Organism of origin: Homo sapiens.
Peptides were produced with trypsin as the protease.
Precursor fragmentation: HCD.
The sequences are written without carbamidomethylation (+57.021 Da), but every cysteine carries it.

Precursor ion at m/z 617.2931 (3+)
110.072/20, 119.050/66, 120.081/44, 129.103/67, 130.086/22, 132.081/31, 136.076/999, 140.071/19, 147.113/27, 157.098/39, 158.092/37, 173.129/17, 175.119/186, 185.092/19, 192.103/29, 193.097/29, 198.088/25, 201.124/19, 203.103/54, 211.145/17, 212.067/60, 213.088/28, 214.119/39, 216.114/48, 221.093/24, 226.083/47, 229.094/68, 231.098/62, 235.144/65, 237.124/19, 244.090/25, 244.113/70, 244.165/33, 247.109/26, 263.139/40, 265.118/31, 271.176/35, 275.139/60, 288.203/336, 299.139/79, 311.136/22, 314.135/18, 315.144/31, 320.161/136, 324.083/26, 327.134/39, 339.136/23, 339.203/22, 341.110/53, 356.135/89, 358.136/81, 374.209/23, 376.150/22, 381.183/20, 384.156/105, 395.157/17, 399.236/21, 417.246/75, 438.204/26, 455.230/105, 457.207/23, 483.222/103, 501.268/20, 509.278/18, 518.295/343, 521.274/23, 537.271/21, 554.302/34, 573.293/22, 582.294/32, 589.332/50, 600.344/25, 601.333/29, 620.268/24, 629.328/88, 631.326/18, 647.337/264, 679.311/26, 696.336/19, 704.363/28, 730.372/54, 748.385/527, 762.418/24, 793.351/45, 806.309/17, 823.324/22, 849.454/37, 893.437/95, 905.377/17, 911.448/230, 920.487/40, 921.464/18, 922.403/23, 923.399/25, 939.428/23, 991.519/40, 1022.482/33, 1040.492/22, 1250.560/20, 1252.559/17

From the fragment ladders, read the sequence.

The precursor ion at m/z 617.2931 carries charge 3+, so its neutral mass is 1848.857 Da.

The y-ion series, read from the C-terminus, with a start of 19.018 (water plus a proton):
y1 175.119: +156.101 = R
y2 288.203: +113.084 = L/I
y3 417.246: +129.043 = E
y4 518.295: +101.049 = T
y5 647.337: +129.042 = E
y6 748.385: +101.048 = T
y7 911.448: +163.063 = Y
y8 1040.492: +129.044 = E
Intact peptide (MH+) less the final y ion: 809.37 = a gap that this step does not resolve

Reading the b ions from the N-terminus, with a proton (1.007) as the start:
b 157.098: +156.091 = a gap that may be R, or G + V (this step gives no order)
b 320.161: +163.063 = Y
b 483.222: +163.061 = Y
b 582.294: +99.072 = V
b 696.336: +114.042 = N
b 939.428: +243.092 = a gap that may be D + Q, or E + N, or G + W (this step gives no order)

Joining the ladders at b 696.336 and y 1040.492: 114.04 = N

These singly charged ions give only part of the sequence: <156.091>YYVNNEYTETELR. Mass does not tell L from I, so L stands for either.

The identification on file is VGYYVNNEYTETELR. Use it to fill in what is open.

156.091 = VG (calculated 156.090)
Peptide mass: 1848.853 Da (calculated).

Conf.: 0.99
Fragment matches: 129.103 a2 | 136.076 imm. Y | 157.098 b2 | 158.092 y1-NH3 | 175.119 y1 | 193.097 int(GY-CO) | 203.103 int(TE-CO) | 213.088 int(TE-H2O) | 214.119 int(VN) | 221.093 int(GY) | 229.094 int(NN) | 231.098 int(TE) | 235.144 int(YV-CO) | 237.124 int(YT-CO) | 247.109 int(YT-H2O) | 263.139 int(YV) | 265.118 int(YT) | 271.176 y2-NH3 | 288.203 y2 | 299.139 int(YY-CO) | 320.161 b3 | 327.134 int(YY) | 358.136 int(NNE) | 384.156 int(GYY) | 399.236 y3-H2O | 417.246 y3 | 455.230 a4 | 457.207 int(VNNE) | 483.222 b4 | 501.268 y4-NH3 | 518.295 y4 | 554.302 a5 | 582.294 b5 | 629.328 y5-H2O | 647.337 y5 | 679.311 b6-NH3 | 696.336 b6 | 730.372 y6-H2O | 748.385 y6 | 793.351 b7-NH3 | 893.437 y7-H2O | 911.448 y7 | 922.403 b8-NH3 | 923.399 b8-NH3 iso1 | 939.428 b8 | 1022.482 y8-H2O | 1040.492 y8 | 1250.560 y10-H2O